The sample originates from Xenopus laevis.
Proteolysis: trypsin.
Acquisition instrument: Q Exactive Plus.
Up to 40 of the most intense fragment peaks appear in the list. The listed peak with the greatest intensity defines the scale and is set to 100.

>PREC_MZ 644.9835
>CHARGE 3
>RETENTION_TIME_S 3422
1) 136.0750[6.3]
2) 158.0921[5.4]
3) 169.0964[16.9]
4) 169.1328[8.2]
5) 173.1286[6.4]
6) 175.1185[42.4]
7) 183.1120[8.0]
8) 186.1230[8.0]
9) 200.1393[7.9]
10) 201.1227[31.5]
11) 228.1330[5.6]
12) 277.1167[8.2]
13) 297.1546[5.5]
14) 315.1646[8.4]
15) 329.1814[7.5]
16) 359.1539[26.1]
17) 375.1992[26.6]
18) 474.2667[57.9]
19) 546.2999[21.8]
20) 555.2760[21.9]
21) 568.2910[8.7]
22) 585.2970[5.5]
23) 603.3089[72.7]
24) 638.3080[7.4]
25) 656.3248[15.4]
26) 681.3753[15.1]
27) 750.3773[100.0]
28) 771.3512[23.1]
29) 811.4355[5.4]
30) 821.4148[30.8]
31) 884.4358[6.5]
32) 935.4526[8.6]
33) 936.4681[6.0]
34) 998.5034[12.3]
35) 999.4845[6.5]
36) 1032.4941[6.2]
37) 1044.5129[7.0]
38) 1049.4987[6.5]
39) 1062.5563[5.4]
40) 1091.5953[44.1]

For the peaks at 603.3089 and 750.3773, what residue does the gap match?
Spacing 147.0684 -> phenylalanine (F), residue mass 147.0684.

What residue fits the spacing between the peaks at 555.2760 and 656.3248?
The two peaks differ by 101.0488; this matches threonine (T), residue mass 101.0477.

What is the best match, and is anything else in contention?
KDDPVTN[Deamidated]LNNAFEVAER
Reliability: confident

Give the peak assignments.
y1 +R: 175.12
y3 +AE: 375.20
y4 +V: 474.27
y5 +E: 603.31
y6 +F: 750.38
y7 +A: 821.41
y8 +N: 935.45
y9 +N: 1049.50
b3 +KDD: 359.15
b5 +PV: 555.28
b6 +T: 656.32
b7 +N[Deamidated]: 771.35
b8 +L: 884.44
y1-17: 158.09
y5-18: 585.30
b6-18: 638.31
internal-VT-28: 173.13
internal-VT-18: 183.11
internal-LN-28: 200.14
internal-VT: 201.12
internal-LN: 228.13
internal-FE: 277.12

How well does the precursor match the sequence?
The computed m/z is 644.9814; the error is therefore +3.2 ppm.

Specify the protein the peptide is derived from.
Actinin alpha 4 S homeolog isoform X2 (actn4.S, A0A8J1LN98), residues 210 to 226 (other genes whose proteins hold it: 3).